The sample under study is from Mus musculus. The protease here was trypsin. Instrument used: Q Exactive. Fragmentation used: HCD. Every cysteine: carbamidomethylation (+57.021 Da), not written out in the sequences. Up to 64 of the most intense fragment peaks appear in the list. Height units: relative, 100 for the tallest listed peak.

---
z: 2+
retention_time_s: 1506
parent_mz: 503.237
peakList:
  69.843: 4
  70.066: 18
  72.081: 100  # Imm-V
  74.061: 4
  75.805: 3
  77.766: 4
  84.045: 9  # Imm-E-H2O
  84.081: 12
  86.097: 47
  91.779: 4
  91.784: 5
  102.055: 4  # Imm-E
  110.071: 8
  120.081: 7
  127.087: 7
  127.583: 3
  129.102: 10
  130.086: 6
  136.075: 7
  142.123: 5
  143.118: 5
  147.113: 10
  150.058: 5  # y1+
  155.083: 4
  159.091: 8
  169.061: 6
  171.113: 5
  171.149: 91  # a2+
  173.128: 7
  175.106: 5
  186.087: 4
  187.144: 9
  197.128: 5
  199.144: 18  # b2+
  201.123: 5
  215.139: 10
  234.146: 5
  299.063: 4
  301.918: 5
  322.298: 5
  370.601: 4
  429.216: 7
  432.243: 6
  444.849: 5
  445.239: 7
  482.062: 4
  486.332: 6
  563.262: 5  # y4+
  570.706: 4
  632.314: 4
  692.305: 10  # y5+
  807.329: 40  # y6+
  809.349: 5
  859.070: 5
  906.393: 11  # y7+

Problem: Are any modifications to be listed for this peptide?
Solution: No, nothing to report.

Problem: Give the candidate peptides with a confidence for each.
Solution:
  VVDEREQM (secure, 98%)

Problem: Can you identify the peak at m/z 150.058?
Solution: m/z 150.058, ion y1+, the last residue (M), charge 1+.

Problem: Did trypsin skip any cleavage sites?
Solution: The enzyme failed to cut after R5, giving a count of 1.

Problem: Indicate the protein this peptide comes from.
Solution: Synaptosomal-associated protein 25 (Snap25, P60879), residues 120 to 127.

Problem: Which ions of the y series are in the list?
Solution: y1, y4, y5, y6 and y7.